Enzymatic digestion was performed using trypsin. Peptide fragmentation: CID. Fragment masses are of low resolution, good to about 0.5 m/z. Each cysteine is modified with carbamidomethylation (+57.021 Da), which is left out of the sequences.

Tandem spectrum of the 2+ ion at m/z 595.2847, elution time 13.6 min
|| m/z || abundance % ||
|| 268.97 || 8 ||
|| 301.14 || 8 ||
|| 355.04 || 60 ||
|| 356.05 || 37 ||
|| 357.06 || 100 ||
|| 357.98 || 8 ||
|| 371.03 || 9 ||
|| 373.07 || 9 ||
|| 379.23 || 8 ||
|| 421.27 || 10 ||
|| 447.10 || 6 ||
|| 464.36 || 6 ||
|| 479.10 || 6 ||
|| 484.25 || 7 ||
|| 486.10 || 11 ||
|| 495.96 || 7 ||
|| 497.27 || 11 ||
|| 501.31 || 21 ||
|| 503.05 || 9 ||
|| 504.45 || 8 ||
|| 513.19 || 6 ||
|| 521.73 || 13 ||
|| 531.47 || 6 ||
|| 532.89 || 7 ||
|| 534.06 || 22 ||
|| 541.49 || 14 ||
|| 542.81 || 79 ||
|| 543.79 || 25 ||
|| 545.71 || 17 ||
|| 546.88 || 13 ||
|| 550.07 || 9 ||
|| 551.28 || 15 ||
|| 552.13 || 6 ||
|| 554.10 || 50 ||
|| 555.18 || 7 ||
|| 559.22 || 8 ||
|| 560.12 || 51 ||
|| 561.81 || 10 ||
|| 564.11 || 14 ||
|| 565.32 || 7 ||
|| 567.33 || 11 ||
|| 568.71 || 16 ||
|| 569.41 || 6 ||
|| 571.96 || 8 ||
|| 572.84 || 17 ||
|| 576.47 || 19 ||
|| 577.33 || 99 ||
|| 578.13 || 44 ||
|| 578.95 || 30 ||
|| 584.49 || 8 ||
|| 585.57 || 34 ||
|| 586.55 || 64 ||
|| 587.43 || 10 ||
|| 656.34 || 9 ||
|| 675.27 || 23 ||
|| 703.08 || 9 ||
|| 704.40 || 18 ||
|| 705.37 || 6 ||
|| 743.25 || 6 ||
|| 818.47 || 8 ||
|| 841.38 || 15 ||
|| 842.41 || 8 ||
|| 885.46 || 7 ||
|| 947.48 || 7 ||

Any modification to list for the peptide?
No modification to report.

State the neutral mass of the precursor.
Computed: 1188.555 Da. Method: (m/z − 1.00728) × 2.

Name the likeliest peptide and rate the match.
STCHGISAATGK
Posterior probability: 0.99

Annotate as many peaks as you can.
421.27 -> y9²⁺, 447.10 -> y5, 486.10 -> b4, 501.31 -> y10²⁺, 534.06 -> y6, 542.81 -> b5 or y11-H2O²⁺, 586.55 -> precursor-H2O²⁺, 656.34 -> b6, 704.40 -> y8, 705.37 -> y8 iso1, 743.25 -> b7, 841.38 -> y9, 842.41 -> y9 iso1, 885.46 -> b9